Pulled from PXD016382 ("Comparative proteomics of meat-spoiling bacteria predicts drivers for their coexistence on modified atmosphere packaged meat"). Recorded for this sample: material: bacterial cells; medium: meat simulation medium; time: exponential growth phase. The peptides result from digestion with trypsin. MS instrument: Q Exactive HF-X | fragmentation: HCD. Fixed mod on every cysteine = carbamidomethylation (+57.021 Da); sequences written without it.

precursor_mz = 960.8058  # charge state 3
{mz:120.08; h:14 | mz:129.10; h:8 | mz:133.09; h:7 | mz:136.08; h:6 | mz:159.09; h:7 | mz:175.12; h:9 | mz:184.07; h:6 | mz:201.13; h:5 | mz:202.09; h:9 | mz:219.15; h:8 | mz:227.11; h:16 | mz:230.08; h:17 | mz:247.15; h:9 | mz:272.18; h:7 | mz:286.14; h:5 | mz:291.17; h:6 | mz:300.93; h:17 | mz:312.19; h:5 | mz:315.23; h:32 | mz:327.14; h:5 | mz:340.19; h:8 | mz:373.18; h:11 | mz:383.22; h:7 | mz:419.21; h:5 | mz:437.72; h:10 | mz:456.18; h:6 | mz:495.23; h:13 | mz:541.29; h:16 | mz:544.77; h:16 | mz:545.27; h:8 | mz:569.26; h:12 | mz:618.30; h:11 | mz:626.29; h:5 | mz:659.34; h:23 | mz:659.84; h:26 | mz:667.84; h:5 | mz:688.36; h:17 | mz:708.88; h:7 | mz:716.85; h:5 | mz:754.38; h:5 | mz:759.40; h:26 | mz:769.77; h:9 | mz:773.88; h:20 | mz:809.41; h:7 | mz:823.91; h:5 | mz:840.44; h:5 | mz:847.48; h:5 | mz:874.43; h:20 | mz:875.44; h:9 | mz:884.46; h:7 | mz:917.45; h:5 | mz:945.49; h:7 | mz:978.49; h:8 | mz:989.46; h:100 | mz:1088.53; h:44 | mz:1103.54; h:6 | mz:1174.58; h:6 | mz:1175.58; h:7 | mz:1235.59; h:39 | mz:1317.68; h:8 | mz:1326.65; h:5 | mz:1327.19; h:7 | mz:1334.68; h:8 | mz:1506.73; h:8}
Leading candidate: NDPELGKYWASLGDVFVN[+0.9840]DAFGTAHR (very high, 99%)
Modifications: deamidation on N18
Molecular formula: C130H186N34O41
Precursor mass error: +15.3 ppm
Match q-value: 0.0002
Observed mass: 2879.396 Da
Stretches of unproven order: N1-D2, S11-L12, G13-D14, G22-T23
Peak annotations:
{mz:120.08; h:14; annotation:immonium F | mz:129.10; h:8; annotation:unassigned | mz:133.09; h:7; annotation:unassigned | mz:136.08; h:6; annotation:immonium Y | mz:159.09; h:7; annotation:immonium W | mz:175.12; h:9; annotation:y1 | mz:184.07; h:6; annotation:unassigned | mz:201.13; h:5; annotation:int SL | mz:202.09; h:9; annotation:a2 | mz:219.15; h:8; annotation:int VF-CO | mz:227.11; h:16; annotation:int PE | mz:230.08; h:17; annotation:b2 | mz:247.15; h:9; annotation:int VF | mz:272.18; h:7; annotation:unassigned | mz:286.14; h:5; annotation:int LGD | mz:291.17; h:6; annotation:unassigned | mz:300.93; h:17; annotation:unassigned | mz:312.19; h:5; annotation:y2 | mz:315.23; h:32; annotation:unassigned | mz:327.14; h:5; annotation:b3 | mz:340.19; h:8; annotation:int PEL | mz:373.18; h:11; annotation:int SLGD | mz:383.22; h:7; annotation:y3 | mz:419.21; h:5; annotation:unassigned | mz:437.72; h:10; annotation:y8++ | mz:456.18; h:6; annotation:b4 | mz:495.23; h:13; annotation:y9++ | mz:541.29; h:16; annotation:y5 | mz:544.77; h:16; annotation:y10++ | mz:545.27; h:8; annotation:unassigned | mz:569.26; h:12; annotation:b5 | mz:618.30; h:11; annotation:y11++ | mz:626.29; h:5; annotation:b6 | mz:659.34; h:23; annotation:unassigned | mz:659.84; h:26; annotation:unassigned | mz:667.84; h:5; annotation:y12++ | mz:688.36; h:17; annotation:y6 | mz:708.88; h:7; annotation:unassigned | mz:716.85; h:5; annotation:y13-NH3++ | mz:754.38; h:5; annotation:b7 | mz:759.40; h:26; annotation:y7 | mz:769.77; h:9; annotation:unassigned | mz:773.88; h:20; annotation:b14++ | mz:809.41; h:7; annotation:unassigned | mz:823.91; h:5; annotation:unassigned | mz:840.44; h:5; annotation:unassigned | mz:847.48; h:5; annotation:unassigned | mz:874.43; h:20; annotation:y8 | mz:875.44; h:9; annotation:unassigned | mz:884.46; h:7; annotation:unassigned | mz:917.45; h:5; annotation:b8 | mz:945.49; h:7; annotation:unassigned | mz:978.49; h:8; annotation:unassigned | mz:989.46; h:100; annotation:y9 | mz:1088.53; h:44; annotation:y10 | mz:1103.54; h:6; annotation:b9 | mz:1174.58; h:6; annotation:b10 | mz:1175.58; h:7; annotation:b10 isotope | mz:1235.59; h:39; annotation:y11 | mz:1317.68; h:8; annotation:unassigned | mz:1326.65; h:5; annotation:unassigned | mz:1327.19; h:7; annotation:unassigned | mz:1334.68; h:8; annotation:y12 | mz:1506.73; h:8; annotation:y14}